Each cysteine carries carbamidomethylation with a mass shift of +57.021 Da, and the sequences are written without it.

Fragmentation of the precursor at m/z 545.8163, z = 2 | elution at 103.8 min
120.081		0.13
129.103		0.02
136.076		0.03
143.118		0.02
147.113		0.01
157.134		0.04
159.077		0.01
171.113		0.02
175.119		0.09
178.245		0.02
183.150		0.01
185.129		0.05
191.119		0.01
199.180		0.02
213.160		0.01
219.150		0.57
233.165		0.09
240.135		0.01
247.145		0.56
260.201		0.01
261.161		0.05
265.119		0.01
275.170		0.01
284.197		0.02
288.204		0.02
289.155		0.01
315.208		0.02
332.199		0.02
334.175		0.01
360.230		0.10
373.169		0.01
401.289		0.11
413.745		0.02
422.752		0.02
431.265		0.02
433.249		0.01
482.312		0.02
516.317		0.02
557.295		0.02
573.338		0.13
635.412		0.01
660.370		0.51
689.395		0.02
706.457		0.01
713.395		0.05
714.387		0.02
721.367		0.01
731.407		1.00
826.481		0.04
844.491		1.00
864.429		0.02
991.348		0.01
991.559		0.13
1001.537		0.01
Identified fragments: 175.119 y1 +R | 288.204 y2 +I | 401.289 y3 +L | 516.317 y4 +D | 573.338 y5 +G | 660.370 y6 +S | 731.407 y7 +A | 844.491 y8 +I | 422.752 y8^2+ | 991.559 y9 +F | 247.145 b2 +VF | 360.230 b3 +I | 431.265 b4 +A | 713.395 y7-H2O | 714.387 y7-NH3 | 826.481 y8-H2O | 413.745 y8-H2O^2+ | 219.150 a2 | 157.134 IA-CO internal | 159.077 AS internal | 185.129 IA internal | 233.165 FI-CO internal | 261.161 FI internal | 332.199 FIA internal | 120.081 F immonium
ID: VFIASGDLIR (confidence 99%)
Mods: none | Elemental formula: C50H83N13O14 | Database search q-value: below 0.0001 | Protein: tRNA (guanine-N(7)-)-methyltransferase non-catalytic subunit (wdr-4, Q23232)

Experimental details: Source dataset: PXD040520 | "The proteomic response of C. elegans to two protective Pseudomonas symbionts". Species of origin: Caenorhabditis elegans. The study asks how two protective Pseudomonas isolates from the natural C. elegans microbiota change the host proteome. Wild-type worms were raised on peptone-free medium plates with lawns of P. lurida MYb11, P. fluorescens MYb115 or the control E. coli OP50, and were harvested as young adults, with four biological replicates per diet. Sample conditions: material: whole body; genotype: wild type; treatment: Escherichia coli OP50 (control); time: 12 h post L4 (young adult); medium: peptone-free medium plates. Enzyme used for proteolysis: trypsin. Measured on Orbitrap Fusion Lumos (HCD).